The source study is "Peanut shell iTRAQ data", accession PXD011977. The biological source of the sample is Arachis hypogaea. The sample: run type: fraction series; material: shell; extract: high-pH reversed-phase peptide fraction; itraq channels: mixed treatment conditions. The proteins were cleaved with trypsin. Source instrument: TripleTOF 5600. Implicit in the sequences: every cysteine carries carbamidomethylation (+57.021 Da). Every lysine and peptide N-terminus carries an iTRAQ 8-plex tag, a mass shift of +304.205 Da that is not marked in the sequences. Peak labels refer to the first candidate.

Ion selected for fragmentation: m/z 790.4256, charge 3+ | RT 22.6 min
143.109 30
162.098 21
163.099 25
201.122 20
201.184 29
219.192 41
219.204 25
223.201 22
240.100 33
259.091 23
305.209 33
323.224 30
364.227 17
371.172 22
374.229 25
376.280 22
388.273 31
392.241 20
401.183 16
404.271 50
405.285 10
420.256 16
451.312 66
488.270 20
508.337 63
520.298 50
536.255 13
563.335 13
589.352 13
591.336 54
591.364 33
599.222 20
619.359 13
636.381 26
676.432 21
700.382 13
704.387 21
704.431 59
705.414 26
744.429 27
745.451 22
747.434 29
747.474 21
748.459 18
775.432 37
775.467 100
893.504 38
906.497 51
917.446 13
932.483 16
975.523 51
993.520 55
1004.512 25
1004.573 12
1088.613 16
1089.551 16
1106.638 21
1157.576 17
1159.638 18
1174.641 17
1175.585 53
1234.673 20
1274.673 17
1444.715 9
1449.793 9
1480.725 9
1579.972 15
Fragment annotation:
* 451.312 = y1
* 508.337 = y2
* 893.504 = y5
* 392.241 = b1
* 520.298 = b3
* 591.336 = b4
* 704.431 = b5
* 775.467 = b6
* 906.497 = b7
* 993.520 = b8
* 1106.638 = b9
* 1234.673 = b10
* 619.359 = y3-NH3
* 747.434 = y4-NH3
* 1004.512 = y6-NH3
* 975.523 = b8-H2O
* 1088.613 = b9-H2O
* 305.209 = tag ion
Possible sequences:
  SAGALAMSLQNQEQQGK 99%
PTMs: only the fixed ones; Mass error: -3.4 ppm; Explained intensity: 42%; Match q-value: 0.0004; Protein match: Peptidase S8/S53 domain-containing protein (Ahy_A04g017830, A0A445DC59)